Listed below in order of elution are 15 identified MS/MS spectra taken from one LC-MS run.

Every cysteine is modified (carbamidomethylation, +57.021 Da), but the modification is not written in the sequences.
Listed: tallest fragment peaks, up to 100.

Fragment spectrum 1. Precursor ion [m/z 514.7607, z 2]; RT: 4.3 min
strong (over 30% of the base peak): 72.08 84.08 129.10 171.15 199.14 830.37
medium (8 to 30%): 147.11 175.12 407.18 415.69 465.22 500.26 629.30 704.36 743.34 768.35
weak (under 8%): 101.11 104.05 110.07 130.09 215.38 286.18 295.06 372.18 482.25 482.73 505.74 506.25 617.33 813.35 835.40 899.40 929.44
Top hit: VVSNESTHR [near certain, 99%]
Calculated monoisotopic mass: 1027.5047 Da
Peak annotations: a2 (171.15) | y7 (830.37) | V immonium (72.08) | b2 (199.14) | y4 (500.26) | y7(2+) (415.69) | y6 (743.34) | y1 (175.12) | y8(2+) (465.22) | y5 (629.30) | y7-NH3(2+) (407.18) | y4-H2O (482.25) | y8 (929.44) | y7-NH3 (813.35) | y6(2+) (372.18) | b3 (286.18) | precursor-NH3(2+) (506.25) | precursor-H2O(2+) (505.74) | H immonium (110.07)

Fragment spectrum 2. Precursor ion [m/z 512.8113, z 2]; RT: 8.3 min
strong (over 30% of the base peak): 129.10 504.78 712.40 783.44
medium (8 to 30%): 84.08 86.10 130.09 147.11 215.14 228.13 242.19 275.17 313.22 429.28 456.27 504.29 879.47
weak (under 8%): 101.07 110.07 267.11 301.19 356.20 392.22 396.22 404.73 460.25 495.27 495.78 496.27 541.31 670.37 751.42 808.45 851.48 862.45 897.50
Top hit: IKAPADKGPK [near certain, 99%]
Calculated monoisotopic mass: 1023.6077 Da
Organism: Nasonia vitripennis
Peak annotations: y1-H2O (129.10) | y8 (783.44) | y7 (712.40) | y1 (147.11) | b2 (242.19) | K-NH3 immonium (84.08) | L/I immonium (86.10) | b3 (313.22) | y9(2+) (456.27) | y1-NH3 (130.09) | y4 (429.28) | y8(2+) (392.22) | y3 (301.19)

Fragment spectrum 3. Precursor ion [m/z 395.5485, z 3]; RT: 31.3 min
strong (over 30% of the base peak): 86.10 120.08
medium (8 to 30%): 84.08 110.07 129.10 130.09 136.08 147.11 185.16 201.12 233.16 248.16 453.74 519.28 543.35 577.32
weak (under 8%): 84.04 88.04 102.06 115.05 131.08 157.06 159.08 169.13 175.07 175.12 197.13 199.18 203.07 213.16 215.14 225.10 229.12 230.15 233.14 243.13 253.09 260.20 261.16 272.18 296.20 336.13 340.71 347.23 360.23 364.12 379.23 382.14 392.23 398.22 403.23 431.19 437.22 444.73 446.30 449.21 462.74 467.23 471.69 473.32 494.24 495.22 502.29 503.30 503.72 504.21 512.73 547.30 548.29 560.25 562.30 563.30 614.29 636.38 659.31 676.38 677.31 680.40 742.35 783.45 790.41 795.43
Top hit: FLEDHPVVTK [near certain, 99%]
Calculated monoisotopic mass: 1183.6237 Da
Organism: Nasonia vitripennis
Peak annotations: F immonium (120.08) | L/I immonium (86.10) | y1-H2O (129.10) | a2 (233.16) | K-NH3 immonium (84.08) | y5 (543.35) | y2 (248.16) | y1 (147.11) | H immonium (110.07) | y8-H2O(2+) (453.74) | VT internal (201.12) | y9(2+) (519.28) | y1-NH3 (130.09) | EDH-H2O internal (364.12) | y4-NH3(2+) (215.14) | EDH internal (382.14) | y8(2+) (462.74) | y3 (347.23) | y2-H2O (230.15) | DH internal (253.09) | y7(2+) (398.22) | y6(2+) (340.71) | y5(2+) (272.18) | PV internal (197.13) | LEDH internal (495.22) | b2 (261.16) | DHPV internal (449.21) | y7 (795.43) | E immonium (102.06) | E-H2O immonium (84.04) | y4 (446.30) | LE internal (243.13) | PV-CO internal (169.13) | PVV internal (296.20) | y6 (680.40) | DH-CO internal (225.10) | D immonium (88.04)

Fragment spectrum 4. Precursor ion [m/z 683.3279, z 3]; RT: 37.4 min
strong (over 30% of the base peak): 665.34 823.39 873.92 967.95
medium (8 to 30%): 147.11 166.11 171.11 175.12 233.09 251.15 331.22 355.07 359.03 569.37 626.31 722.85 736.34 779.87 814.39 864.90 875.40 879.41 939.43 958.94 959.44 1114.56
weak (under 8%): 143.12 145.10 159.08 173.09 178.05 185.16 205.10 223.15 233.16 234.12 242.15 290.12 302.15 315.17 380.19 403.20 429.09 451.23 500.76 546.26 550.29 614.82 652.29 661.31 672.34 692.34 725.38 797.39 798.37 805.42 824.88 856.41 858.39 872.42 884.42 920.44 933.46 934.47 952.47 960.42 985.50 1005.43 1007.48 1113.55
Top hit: LGMTSNDTEVVSPSPSDRR [near certain, 99%]
Calculated monoisotopic mass: 2046.9640 Da
Organism: Nasonia vitripennis
Peak annotations: y16(2+) (873.92) | y15(2+) (823.39) | y18(2+) (967.95) | y12(2+) (665.34) | y14(2+) (779.87) | y2 (331.22) | y18-NH3(2+) (959.44) | y13(2+) (722.85) | b2 (171.11) | y17(2+) (939.43) | y16-H2O(2+) (864.90) | y1 (175.12) | y15-H2O(2+) (814.39) | y18-H2O(2+) (958.94) | MT internal (233.09) | y2(2+) (166.11) | y11(2+) (614.82) | y10(2+) (550.29) | y8-NH3 (884.42) | y8(2+) (451.23) | b3 (302.15) | y7-NH3 (797.39) | y9(2+) (500.76) | GMT internal (290.12) | a2 (143.12) | b4 (403.20) | MT-CO internal (205.10)

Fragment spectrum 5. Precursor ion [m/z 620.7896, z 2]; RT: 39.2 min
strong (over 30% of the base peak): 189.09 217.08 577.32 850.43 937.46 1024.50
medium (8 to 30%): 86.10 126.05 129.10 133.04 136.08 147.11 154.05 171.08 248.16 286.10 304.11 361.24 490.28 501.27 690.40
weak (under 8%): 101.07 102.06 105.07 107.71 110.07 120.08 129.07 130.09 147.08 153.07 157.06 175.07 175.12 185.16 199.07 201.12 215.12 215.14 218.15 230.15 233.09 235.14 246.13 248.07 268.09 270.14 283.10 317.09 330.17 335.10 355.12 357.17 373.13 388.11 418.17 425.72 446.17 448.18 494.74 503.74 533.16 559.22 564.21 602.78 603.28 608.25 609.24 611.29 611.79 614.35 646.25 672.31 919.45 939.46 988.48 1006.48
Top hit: SESSCLSELTK [near certain, 99%]
Calculated monoisotopic mass: 1239.5653 Da
Organism: Nasonia vitripennis
Peak annotations: b2 (217.08) | a2 (189.09) | y9 (1024.50) | y5 (577.32) | y8 (937.46) | y7 (850.43) | y6 (690.40) | y1-H2O (129.10) | y1 (147.11) | y2 (248.16) | b3 (304.11) | y3 (361.24) | L/I immonium (86.10) | y4 (490.28) | C(cam) immonium (133.04) | b3-H2O (286.10) | y7(2+) (425.72) | y9-H2O(2+) (503.74) | y9-H2O (1006.48) | SS internal (175.07) | y1-NH3 (130.09) | E immonium (102.06) | b4-H2O (373.13) | b6-H2O (646.25) | SC internal (248.07) | SSC-H2O internal (317.09) | SS-CO internal (147.08) | b2-H2O (199.07) | SSCL internal (448.18) | y8-H2O (919.45) | y2-H2O (230.15) | SSC internal (335.10) | LT internal (215.14) | b5-H2O (533.16) | SS-H2O internal (157.06) | LS internal (201.12)

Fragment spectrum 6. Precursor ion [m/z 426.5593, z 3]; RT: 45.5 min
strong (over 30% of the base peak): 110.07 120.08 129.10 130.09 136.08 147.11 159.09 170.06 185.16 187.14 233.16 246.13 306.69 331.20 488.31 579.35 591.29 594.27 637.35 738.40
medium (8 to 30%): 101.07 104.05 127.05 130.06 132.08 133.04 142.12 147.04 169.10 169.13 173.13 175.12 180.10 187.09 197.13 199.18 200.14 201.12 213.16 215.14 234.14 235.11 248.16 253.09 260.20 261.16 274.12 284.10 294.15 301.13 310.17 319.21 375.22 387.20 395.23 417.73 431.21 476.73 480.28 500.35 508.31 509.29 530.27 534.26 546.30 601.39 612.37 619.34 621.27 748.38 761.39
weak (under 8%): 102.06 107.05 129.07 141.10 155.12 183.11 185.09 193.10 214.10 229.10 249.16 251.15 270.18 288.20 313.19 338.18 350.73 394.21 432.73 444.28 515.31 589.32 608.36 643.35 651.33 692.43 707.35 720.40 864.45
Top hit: WNIDHPAIPSK [near certain, 99%]
Calculated monoisotopic mass: 1276.6564 Da
Organism: Nasonia vitripennis
Peak annotations: W immonium (159.09) | y3 (331.20) | y1-H2O (129.10) | y1 (147.11) | H immonium (110.07) | y6(2+) (306.69) | y1-NH3 (130.09) | y6 (612.37) | b2-NH3 (284.10) | b2 (301.13) | y10(2+) (546.30) | y2 (234.14) | y7(2+) (375.22) | y3-H2O (313.19) | y5-H2O(2+) (249.16) | y4 (444.28) | y8(2+) (432.73) | y8 (864.45) | y5 (515.31)

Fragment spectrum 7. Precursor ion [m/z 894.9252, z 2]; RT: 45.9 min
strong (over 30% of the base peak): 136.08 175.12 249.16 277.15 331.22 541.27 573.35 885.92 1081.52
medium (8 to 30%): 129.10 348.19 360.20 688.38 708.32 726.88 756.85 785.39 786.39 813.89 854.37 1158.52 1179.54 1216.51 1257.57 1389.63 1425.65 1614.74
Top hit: YLASSADYTEDLERR [near certain, 99%]
Calculated monoisotopic mass: 1787.8326 Da
Organism: Nasonia vitripennis
Peak annotations: y8(2+) (541.27) | y1 (175.12) | y4 (573.35) | a2 (249.16) | b2 (277.15) | y2 (331.22) | precursor-H2O(2+) (885.92) | Y immonium (136.08) | y8 (1081.52) | b7 (708.32) | y13(2+) (756.85) | y5 (688.38) | b3 (348.19) | b11 (1216.51) | b14 (1614.74)

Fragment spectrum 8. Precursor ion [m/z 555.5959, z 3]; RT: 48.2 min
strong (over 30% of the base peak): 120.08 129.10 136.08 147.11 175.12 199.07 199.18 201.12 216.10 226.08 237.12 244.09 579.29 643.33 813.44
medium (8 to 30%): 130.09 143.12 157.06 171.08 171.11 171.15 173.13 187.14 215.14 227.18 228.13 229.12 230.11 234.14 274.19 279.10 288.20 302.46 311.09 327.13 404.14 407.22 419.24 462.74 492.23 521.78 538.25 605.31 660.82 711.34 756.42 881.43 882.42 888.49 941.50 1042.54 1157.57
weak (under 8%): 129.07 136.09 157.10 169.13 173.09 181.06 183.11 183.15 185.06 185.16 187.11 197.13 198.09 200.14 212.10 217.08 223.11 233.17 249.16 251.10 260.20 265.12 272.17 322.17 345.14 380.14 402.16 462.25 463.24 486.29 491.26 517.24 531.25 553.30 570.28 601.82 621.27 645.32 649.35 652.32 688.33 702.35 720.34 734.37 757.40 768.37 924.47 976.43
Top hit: NETYDTQGISHMLR [near certain, 99%]
Calculated monoisotopic mass: 1663.7624 Da
Organism: Nasonia vitripennis
Peak annotations: Y immonium (136.08) | y7 (813.44) | y5 (643.33) | y1 (175.12) | a2 (216.10) | TY-CO internal (237.12) | b2 (244.09) | IS internal (201.12) | DT-H2O internal (199.07) | b2-H2O (226.08) | y10(2+) (579.29) | GI-CO internal (143.12) | y9(2+) (521.78) | y11(2+) (660.82) | y12(2+) (711.34) | y10 (1157.57) | IS-CO internal (173.13) | y3 (419.24) | y6 (756.42) | y9 (1042.54) | y2 (288.20) | y8-NH3(2+) (462.74) | y8 (941.50) | b3-H2O (327.13) | YD internal (279.10) | GI internal (171.11) | y7(2+) (407.22) | TQ internal (230.11) | DT internal (217.08) | TYD internal (380.14) | y10-H2O(2+) (570.28) | YD-CO internal (251.10) | b3 (345.14) | y8-H2O(2+) (462.25) | TY internal (265.12) | y8-NH3 (924.47) | y5(2+) (322.17) | IS-H2O internal (183.11) | TQ-H2O internal (212.10)

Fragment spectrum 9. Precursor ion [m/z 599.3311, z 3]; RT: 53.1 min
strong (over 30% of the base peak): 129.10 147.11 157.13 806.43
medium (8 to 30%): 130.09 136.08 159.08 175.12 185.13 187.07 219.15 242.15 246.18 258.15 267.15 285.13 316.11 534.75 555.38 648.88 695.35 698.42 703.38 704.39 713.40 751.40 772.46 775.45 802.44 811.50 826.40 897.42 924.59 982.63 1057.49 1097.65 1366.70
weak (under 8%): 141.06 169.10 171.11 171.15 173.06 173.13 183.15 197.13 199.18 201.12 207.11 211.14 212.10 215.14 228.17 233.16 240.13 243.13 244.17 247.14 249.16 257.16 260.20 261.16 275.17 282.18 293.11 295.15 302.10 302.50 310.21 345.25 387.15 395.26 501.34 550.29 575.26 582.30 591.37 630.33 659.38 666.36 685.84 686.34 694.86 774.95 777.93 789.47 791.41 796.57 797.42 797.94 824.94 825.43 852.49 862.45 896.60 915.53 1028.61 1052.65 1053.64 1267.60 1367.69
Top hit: ALGEEAQDGEKLPLVVK [near certain, 99%]
Calculated monoisotopic mass: 1794.9727 Da
Peak annotations: a2 (157.13) | y15(2+) (806.43) | y1-H2O (129.10) | y1 (147.11) | y2 (246.18) | b2 (185.13) | y1-NH3 (130.09) | y5 (555.38) | y13(2+) (713.40) | y12(2+) (648.88) | b3 (242.15) | y10 (1097.65) | y9 (982.63) | GEE internal (316.11) | y13-H2O(2+) (704.39) | y7 (796.57) | y14(2+) (777.93) | b16(2+) (825.43) | PLV internal (310.21) | DGE internal (302.10) | y3 (345.25) | y3(2+) (173.13) | y15-H2O(2+) (797.42) | y2-H2O (228.17)

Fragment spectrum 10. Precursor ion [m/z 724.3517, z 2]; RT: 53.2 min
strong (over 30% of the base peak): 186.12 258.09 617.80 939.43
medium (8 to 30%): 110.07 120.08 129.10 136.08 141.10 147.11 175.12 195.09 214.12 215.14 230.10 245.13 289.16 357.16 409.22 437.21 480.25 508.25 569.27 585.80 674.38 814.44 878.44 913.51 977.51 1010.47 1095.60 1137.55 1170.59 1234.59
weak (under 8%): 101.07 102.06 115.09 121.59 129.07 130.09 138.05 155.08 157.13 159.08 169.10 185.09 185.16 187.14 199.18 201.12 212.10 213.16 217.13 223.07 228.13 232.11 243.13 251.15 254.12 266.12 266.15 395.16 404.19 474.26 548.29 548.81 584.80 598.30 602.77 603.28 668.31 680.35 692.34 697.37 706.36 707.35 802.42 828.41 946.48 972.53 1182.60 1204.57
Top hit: NVPCVGM(ox)SLGIER [very likely, 90%]
Calculated monoisotopic mass: 1446.6959 Da
Organism: Nasonia vitripennis
Peak annotations: y11(2+) (617.80) | a2 (186.12) | y8 (878.44) | y11 (1234.59) | y1 (175.12) | y11-CH4SO(2+) (585.80) | y11-CH4SO (1170.59) | y9 (977.51) | y9-H2O(2+) (480.25) | y8-CH4SO (814.44) | VPC internal (357.16) | y9-CH4SO (913.51) | y10(2+) (569.27) | b2 (214.12) | y6 (674.38) | E immonium (102.06) | y4 (474.26)

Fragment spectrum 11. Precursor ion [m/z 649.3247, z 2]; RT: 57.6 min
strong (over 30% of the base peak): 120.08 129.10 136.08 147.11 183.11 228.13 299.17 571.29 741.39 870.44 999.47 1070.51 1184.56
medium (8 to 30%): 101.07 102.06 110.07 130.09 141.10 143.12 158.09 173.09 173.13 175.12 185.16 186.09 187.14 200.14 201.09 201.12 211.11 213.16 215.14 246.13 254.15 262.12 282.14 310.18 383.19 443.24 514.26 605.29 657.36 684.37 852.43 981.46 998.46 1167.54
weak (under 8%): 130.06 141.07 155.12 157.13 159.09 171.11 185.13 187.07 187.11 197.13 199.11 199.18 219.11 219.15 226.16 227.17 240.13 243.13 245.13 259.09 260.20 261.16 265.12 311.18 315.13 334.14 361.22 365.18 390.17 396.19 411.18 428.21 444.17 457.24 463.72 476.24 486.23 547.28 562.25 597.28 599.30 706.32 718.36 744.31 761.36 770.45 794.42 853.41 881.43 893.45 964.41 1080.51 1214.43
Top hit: INAEEGLGGFYK [near certain, 99%]
Calculated monoisotopic mass: 1296.6350 Da
Organism: Nasonia vitripennis
Peak annotations: b2 (228.13) | y10 (1070.51) | y7 (741.39) | y8 (870.44) | y1-H2O (129.10) | F immonium (120.08) | Y immonium (136.08) | y5 (571.29) | y9 (999.47) | b3 (299.17) | y1 (147.11) | y11 (1184.56) | NA internal (186.09) | a2 (200.14) | b2-NH3 (211.11) | NA-CO internal (158.09) | y2 (310.18) | y8-H2O (852.43) | y9-H2O (981.46) | y1-NH3 (130.09) | y4 (514.26) | E immonium (102.06) | y6 (684.37) | AE internal (201.09) | GL-CO internal (143.12) | GGF internal (262.12) | y11-NH3 (1167.54) | AE-CO internal (173.09) | b3-NH3 (282.14) | y8-NH3 (853.41) | NAE internal (315.13) | y3 (457.24) | NAEE internal (444.17) | GL internal (171.11) | EE internal (259.09) | EG internal (187.07) | b4-NH3 (411.18)

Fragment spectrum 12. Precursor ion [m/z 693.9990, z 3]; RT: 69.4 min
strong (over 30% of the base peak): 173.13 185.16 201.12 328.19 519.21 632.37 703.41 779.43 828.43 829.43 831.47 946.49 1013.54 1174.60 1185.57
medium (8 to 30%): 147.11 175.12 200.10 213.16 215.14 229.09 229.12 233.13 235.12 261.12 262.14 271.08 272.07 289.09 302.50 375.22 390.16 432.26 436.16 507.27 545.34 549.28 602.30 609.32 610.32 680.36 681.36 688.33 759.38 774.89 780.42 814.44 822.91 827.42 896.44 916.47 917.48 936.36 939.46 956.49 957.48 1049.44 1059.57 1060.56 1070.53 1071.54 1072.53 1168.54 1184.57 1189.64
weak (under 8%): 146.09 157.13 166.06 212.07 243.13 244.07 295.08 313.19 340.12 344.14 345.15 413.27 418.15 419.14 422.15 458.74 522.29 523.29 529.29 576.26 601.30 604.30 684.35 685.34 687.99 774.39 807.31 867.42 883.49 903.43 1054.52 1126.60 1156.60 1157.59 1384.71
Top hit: QCFPYEEIPHFPTSTVK [near certain, 99%]
Calculated monoisotopic mass: 2078.9772 Da
Organism: Nasonia vitripennis
Peak annotations: y9 (1013.54) | y6 (632.37) | PYEE internal (519.21) | y7 (779.43) | b2-NH3 (272.07) | y1 (147.11) | y14(2+) (822.91) | b7-H2O (936.36) | y9(2+) (507.27) | b8-H2O (1049.44) | b2 (289.09) | PYE internal (390.16) | precursor-NH3(3+) (688.33) | b2-H2O (271.08) | y15(2+) (896.44) | b3 (436.16) | y13(2+) (774.39) | y8(2+) (458.74) | YEE internal (422.15) | b3-NH3 (419.14) | b6-H2O (807.31) | y12 (1384.71) | y12-NH3(2+) (684.35) | y10 (1126.60) | precursor-H2O(3+) (687.99) | b3-H2O (418.15)
Likely also present: VIDLDQASLGLSR, 2+, precursor 693.88. Ions: y1 (175.12) | b2 (213.16) | b3 (328.19) | y4 (432.26) | y5 (545.34) | y7 (703.41) | y8 (831.47) | y9 (946.49) | y10 (1059.57) | y11 (1174.60)

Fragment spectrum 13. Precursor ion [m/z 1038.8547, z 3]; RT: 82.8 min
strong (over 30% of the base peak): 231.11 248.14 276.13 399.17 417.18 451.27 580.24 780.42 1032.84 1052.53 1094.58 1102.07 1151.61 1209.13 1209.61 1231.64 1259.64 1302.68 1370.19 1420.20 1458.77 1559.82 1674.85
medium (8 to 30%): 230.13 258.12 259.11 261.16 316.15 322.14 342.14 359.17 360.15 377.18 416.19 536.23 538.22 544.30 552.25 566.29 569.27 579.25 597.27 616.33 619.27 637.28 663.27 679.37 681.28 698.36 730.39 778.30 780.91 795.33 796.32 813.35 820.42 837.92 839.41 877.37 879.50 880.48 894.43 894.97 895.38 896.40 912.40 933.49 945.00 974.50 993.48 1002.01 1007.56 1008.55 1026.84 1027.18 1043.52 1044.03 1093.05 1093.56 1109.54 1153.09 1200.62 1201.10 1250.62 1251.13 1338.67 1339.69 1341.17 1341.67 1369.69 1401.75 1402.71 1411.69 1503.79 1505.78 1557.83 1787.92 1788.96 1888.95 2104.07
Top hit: QFTGYTDVVTNTIDTGVAHSQVTLDYLR [near certain, 99%]
Calculated monoisotopic mass: 3113.5306 Da
Peak annotations: y19(2+) (1052.53) | y20(2+) (1102.07) | y9 (1094.58) | y6 (780.42) | y11 (1302.68) | a2 (248.14) | y23(2+) (1259.64) | precursor-H2O(3+) (1032.84) | y3 (451.27) | y10 (1231.64) | b4-NH3 (417.18) | y15 (1674.85) | b2 (276.13) | y25(2+) iso1 (1370.19) | y22(2+) (1209.13) | y21(2+) (1151.61) | y26(2+) (1420.20) | y14 (1559.82) | b5-NH3 (580.24) | y13 (1458.77) | y18(2+) (1002.01) | y20-NH3(2+) (1093.56) | b6-NH3 (681.28) | y19-NH3(2+) (1044.03) | b3 (377.18) | y24(2+) iso1 (1341.67) | y8 (1007.56) | y15(2+) (837.92) | b9-H2O (993.48) | y25(2+) (1369.69) | y23-NH3(2+) (1251.13) | b3-NH3 (360.15) | b7-NH3 (796.32) | y17(2+) (945.00) | y4 (566.29) | y16 (1787.92) | b7-H2O (795.33) | y22-NH3(2+) (1200.62) | y7 (879.50) | b8-NH3 (895.38) | b2-H2O (258.12) | y10(2+) (616.33) | b2-NH3 (259.11) | y19-H2O(2+) (1043.52) | y12 (1401.75) | y19 (2104.07) | y5 (679.37) | y24(2+) (1341.17) | TGY internal (322.14) | a5 (569.27) | y26-NH3(2+) (1411.69) | b3-H2O (359.17) | TDV internal (316.15) | y20-H2O(2+) (1093.05) | b5 (597.27) | b8 (912.40) | y17 (1888.95) | b4-H2O (416.19) | b7 (813.35) | b5-H2O (579.25)

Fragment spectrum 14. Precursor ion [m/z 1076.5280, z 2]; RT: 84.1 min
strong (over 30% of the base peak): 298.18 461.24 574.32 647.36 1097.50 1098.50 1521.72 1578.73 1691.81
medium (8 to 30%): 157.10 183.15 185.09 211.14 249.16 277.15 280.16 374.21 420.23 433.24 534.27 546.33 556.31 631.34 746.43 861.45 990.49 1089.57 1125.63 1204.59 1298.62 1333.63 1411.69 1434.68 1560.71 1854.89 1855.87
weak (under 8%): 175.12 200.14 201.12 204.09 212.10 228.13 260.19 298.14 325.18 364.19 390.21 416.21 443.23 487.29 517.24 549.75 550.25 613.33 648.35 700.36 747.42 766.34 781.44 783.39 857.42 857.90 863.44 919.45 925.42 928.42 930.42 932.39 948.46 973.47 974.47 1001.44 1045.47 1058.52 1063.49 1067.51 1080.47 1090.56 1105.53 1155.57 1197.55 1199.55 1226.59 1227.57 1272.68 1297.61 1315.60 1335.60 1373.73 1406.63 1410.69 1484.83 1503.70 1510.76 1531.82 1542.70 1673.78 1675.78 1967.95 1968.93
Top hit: SPIYLGSTEDVEDVLNCIK [near certain, 99%]
Calculated monoisotopic mass: 2151.0406 Da
Organism: Nasonia vitripennis
Peak annotations: y14 (1578.73) | b4 (461.24) | b3 (298.18) | y15 (1691.81) | y13 (1521.72) | b5 (574.32) | y5 (647.36) | y4 (534.27) | y16 (1854.89) | y12 (1434.68) | a4 (433.24) | y10 (1204.59) | y6 (746.43) | b2 (185.09) | y8 (990.49) | y7 (861.45) | y11 (1333.63) | a5 (546.33) | y9 (1089.57) | b3-H2O (280.16) | PI internal (211.14) | IY internal (277.15) | PI-CO internal (183.15) | IY-CO internal (249.16) | y3 (420.23) | PIY internal (374.21) | a2 (157.10) | y14-H2O (1560.71) | b5-H2O (556.31) | b6 (631.34) | precursor-H2O(2+) (1067.51) | b6-H2O (613.33) | y4-NH3 (517.24) | b13 (1406.63) | b4-H2O (443.23) | y15-H2O (1673.78) | y11-H2O (1315.60) | LN internal (228.13) | b7-H2O (700.36) | PIYL internal (487.29) | LN-CO internal (200.14) | y2 (260.19) | y17 (1967.95) | b10 (1063.49) | b10-H2O (1045.47) | y8-NH3 (973.47) | y13-H2O (1503.70) | b9 (948.46)

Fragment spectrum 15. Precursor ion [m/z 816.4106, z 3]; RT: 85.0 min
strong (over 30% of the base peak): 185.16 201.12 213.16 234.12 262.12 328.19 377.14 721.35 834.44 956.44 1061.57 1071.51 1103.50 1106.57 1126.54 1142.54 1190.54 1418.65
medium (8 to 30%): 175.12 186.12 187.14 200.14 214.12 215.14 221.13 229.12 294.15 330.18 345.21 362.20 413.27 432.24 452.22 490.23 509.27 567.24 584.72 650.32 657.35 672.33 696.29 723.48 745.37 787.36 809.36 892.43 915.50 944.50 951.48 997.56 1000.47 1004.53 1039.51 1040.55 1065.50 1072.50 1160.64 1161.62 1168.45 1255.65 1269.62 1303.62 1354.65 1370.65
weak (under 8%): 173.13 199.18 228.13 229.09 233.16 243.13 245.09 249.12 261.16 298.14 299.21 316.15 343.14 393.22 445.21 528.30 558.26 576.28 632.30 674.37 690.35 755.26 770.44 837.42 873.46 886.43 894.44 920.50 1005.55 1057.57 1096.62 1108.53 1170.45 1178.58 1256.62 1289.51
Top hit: DGKFEIFGGNIYGEFVELSPTK [very likely, 90%]
Calculated monoisotopic mass: 2446.2056 Da
Organism: Nasonia vitripennis
Peak annotations: y3-NH3 (328.19) | b21-NH3(2+) (1142.54) | y10 (1106.57) | y11 (1269.62) | b10 (1065.50) | b6-H2O (672.33) | y6-NH3 (657.35) | y3 (345.21) | y4 (432.24) | b11 (1178.58) | b6 (690.35) | y8 (920.50) | b8 (894.44) | b7 (837.42) | y5-NH3 (528.30) | y6 (674.37)
Likely also present: NFDIAANVDYFTNK, 2+, precursor 816.39. Ions: y2 (261.16) | b2 (262.12) | y3 (362.20) | b3 (377.14) | b4 (490.23) | y4 (509.27) | b6 (632.30) | y6 (787.36) | y7 (886.43) | y8 (1000.47) | y12 (1370.65)

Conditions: Sample species: Nasonia vitripennis. Peptides were generated by digestion with trypsin. The spectra were recorded on Q Exactive HF.